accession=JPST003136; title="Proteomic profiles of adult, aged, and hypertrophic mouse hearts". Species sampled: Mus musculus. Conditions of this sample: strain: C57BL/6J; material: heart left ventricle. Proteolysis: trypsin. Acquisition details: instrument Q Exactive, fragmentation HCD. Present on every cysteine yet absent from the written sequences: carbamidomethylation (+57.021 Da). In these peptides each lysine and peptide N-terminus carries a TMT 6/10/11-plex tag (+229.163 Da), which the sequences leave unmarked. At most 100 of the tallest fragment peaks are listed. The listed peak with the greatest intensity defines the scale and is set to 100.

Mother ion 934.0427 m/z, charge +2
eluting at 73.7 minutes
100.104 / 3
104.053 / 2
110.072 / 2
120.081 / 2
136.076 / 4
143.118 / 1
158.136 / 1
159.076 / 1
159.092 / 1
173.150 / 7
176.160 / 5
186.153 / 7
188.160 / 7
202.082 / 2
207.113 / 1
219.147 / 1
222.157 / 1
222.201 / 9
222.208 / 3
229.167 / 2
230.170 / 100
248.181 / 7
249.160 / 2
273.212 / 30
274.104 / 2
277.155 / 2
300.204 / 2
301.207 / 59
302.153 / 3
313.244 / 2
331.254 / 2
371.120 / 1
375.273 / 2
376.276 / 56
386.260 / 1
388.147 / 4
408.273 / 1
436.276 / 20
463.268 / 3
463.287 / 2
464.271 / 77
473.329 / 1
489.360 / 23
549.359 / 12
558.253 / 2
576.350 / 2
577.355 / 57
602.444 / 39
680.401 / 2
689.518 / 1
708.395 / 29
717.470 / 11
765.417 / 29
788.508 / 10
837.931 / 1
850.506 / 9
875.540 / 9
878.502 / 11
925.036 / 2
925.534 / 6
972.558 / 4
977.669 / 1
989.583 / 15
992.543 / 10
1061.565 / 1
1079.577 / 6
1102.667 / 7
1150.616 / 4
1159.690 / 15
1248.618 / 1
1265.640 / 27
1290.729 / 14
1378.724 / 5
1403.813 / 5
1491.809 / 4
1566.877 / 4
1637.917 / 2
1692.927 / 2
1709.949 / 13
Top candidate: AYLMGLNSADLLK (confidence 0.99)
Elemental formula: C79[13C]8H145N17[15N]2O23S
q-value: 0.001
Peptide ends: one end was not made by the enzyme
Stretches of unproven order: none
Peak labels: 104.053 [imm(M)] | 136.076 [imm(Y)] | 159.076 [internal SA] | 202.082 [internal NS] | 230.170 [whole tag] | 249.160 [internal YL-CO] | 273.212 [a1] | 274.104 [internal SAD] | 277.155 [internal YL] | 301.207 [b1] | 302.153 [internal LMG] | 376.276 [y1] | 388.147 [internal NSAD] | 436.276 [a2] | 464.271 [b2] | 489.360 [y2] | 549.359 [a3] | 577.355 [b3] | 602.444 [y3] | 680.401 [a4] | 708.395 [b4] | 717.470 [y4] | 765.417 [b5] | 788.508 [y5] | 850.506 [a6] | 875.540 [y6] | 878.502 [b6] | 925.036 [p-H2O++] | 925.534 [p-NH3++] | 972.558 [y7-NH3] | 989.583 [y7] | 992.543 [b7] | 1061.565 [b8-H2O] | 1079.577 [b8] | 1102.667 [y8] | 1150.616 [b9] | 1159.690 [y9] | 1248.618 [b10-NH3] | 1265.640 [b10] | 1290.729 [y10] | 1378.724 [b11] | 1403.813 [y11] | 1491.809 [b12] | 1566.877 [y12]